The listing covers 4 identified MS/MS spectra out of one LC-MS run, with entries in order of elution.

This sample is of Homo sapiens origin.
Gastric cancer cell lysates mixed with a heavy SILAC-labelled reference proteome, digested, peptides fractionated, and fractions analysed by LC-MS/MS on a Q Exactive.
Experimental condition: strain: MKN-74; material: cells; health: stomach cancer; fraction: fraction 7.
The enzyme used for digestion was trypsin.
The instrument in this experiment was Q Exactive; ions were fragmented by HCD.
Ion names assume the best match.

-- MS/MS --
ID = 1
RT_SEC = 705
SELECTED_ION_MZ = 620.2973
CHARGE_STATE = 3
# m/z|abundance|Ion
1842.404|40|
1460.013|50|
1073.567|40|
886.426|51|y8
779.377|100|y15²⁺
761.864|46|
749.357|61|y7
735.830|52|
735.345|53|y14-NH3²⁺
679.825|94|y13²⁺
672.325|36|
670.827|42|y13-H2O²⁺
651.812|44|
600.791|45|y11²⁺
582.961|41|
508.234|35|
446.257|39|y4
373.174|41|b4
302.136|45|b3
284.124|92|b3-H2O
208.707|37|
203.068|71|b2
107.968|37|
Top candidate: DSVAQGTTNVHSSEHAGR[+6.0201]
Est. probability: 90%
Close rivals: none

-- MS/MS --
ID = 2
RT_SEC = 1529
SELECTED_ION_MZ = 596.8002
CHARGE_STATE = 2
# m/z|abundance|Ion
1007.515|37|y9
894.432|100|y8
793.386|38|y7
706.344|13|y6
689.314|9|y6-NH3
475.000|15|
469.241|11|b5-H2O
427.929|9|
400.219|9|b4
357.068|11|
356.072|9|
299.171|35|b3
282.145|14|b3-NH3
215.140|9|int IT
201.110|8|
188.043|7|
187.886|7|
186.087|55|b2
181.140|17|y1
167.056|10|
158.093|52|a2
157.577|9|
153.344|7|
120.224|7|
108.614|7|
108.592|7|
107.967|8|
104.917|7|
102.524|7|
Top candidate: NAITSSYSSTR[+6.0201]
Est. probability: 99%
Close rivals: none

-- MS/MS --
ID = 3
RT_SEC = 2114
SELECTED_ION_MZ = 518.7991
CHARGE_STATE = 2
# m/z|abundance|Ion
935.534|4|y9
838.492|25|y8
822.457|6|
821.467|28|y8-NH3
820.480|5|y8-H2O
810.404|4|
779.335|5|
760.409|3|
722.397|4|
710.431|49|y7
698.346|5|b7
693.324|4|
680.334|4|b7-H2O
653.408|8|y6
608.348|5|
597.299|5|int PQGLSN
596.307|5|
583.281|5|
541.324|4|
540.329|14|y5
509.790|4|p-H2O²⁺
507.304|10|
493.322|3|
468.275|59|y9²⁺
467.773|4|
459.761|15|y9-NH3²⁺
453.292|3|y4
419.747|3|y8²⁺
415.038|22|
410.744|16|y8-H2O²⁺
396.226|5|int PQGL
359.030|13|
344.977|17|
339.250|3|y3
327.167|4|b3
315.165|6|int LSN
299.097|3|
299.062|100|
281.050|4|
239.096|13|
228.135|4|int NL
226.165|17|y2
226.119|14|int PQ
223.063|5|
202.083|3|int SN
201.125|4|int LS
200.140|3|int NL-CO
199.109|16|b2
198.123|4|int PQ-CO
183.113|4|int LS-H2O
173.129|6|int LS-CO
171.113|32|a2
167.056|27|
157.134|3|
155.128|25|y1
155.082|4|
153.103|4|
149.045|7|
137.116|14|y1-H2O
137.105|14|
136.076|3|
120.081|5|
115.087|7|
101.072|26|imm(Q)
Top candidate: TPQGLSNLAK[+8.0142]
Est. probability: 99%
Close rivals: none

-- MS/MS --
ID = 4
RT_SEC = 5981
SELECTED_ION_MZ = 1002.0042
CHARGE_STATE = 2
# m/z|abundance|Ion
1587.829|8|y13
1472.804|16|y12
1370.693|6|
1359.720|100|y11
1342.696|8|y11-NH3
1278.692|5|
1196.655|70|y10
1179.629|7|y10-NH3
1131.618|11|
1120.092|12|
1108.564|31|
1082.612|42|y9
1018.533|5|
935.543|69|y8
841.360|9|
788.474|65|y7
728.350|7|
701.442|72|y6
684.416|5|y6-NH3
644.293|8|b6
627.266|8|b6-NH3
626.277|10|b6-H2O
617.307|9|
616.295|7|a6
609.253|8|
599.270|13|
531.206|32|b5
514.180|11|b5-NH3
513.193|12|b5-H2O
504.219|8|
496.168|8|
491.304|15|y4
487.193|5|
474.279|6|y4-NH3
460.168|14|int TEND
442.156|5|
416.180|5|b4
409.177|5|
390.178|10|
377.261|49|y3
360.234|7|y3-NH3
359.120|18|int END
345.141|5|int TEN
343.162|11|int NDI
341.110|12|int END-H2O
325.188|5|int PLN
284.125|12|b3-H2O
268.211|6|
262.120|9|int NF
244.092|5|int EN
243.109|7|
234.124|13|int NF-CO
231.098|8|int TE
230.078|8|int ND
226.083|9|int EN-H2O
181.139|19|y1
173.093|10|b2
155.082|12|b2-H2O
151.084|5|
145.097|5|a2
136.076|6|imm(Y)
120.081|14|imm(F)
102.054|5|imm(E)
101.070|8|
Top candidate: ATENDIYNFFSPLNPVR[+6.0201]
Est. probability: 99%
Close rivals: none